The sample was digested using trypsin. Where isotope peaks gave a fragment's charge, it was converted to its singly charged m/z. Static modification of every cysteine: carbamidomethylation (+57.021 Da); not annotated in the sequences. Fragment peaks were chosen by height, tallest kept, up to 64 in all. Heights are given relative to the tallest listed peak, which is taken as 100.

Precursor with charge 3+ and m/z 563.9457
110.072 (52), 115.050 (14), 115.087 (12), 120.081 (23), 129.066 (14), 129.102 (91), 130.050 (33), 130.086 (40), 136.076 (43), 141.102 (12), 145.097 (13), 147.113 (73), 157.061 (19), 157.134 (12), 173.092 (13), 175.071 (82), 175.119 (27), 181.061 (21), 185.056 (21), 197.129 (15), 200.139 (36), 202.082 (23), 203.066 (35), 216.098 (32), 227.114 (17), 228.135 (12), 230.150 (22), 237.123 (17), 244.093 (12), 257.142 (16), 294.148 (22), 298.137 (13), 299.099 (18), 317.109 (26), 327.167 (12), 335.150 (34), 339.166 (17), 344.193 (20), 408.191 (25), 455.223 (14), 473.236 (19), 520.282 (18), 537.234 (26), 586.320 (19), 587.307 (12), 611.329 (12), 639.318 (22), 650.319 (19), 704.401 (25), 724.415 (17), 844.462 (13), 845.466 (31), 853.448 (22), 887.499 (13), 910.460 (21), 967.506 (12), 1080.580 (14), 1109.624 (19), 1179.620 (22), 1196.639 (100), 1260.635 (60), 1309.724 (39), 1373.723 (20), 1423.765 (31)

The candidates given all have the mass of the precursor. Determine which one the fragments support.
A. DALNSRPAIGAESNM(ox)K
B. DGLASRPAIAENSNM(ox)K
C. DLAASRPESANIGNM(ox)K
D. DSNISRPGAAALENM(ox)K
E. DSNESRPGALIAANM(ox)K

D fits best.

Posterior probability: 0.99
Labelled peaks: y1 = 147.113, y2 = 294.148, y3 = 408.191, y4 = 537.234, y5 = 650.319, y11++ = 587.307, y12 = 1260.635, y13 = 1373.723, b2 = 203.066, b3 = 317.109, y1-H2O = 129.102, y1-NH3 = 130.086, y2-CH4SO = 230.150, y3-CH4SO = 344.193, y4-CH4SO = 473.236, y5-CH4SO = 586.320, y12-CH4SO = 1196.639, y13-CH4SO = 1309.724, y14-CH4SO = 1423.765, b2-H2O = 185.056, b3-H2O = 299.099, a2 = 175.071